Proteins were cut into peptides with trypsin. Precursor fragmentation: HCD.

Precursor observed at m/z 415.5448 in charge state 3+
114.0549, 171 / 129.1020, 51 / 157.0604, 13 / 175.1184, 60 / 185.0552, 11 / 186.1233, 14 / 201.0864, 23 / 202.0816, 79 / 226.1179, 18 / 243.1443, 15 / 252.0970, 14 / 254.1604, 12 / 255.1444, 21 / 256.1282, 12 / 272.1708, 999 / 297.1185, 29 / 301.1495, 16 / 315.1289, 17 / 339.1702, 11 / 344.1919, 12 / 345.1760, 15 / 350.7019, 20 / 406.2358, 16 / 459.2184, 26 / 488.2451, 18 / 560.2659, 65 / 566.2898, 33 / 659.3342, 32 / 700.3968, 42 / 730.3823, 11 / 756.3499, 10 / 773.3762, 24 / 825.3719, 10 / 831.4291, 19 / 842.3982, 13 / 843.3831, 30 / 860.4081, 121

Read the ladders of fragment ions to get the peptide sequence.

The precursor, m/z 415.5448 with charge state 3+, has neutral mass 1243.613 Da.

y series | from C-terminus | start H2O + H+ (19.018):
y1 175.1184: +156.1006 = R
y2 272.1708: +97.0524 = P
y4 488.2451: +216.0743 = a mass that would fit D + T, or E + S
y6 730.3823: +242.1372 = a mass that would fit E + L/I, or K + N
y7 831.4291: +101.0468 = T
From the last y ion to the whole peptide (MH+): 413.19 = unidentified residues

b series, N-terminal residue first, counted from a proton (1.007):
b1 114.0549: +113.0476 = A with the terminal +42.01
b2 201.0864: +87.0315 = S
b3 315.1289: +114.0425 = N

Joining the ladders at b 315.1289 and y 831.4291: 99.07 = V

Together the steps give (ac)-ASNVT<242.1372><216.0743>PR, with each open stretch written as its mass.

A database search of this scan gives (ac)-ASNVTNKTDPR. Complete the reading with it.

The gap of 242.1372 is NK, calculated 242.138.
The gap of 216.0743 is TD, calculated 216.075.
Its calculated mass is 1243.616 Da, and the precursor gives 1243.613.

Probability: 99%
Fragment annotation: y2 272.1708, b1 114.0549, int SN 202.0816, y1 175.1184, y10++ 566.2898, b3-H2O 297.1185, int NKTD 459.2184, b2 201.0864, y2-NH3 255.1444, y7 831.4291, y4 488.2451, b3 315.1289, int SNV 301.1495, int KTD 345.1760, int NK 243.1443, y2-H2O 254.1604, int TNK 344.1919, y6 730.3823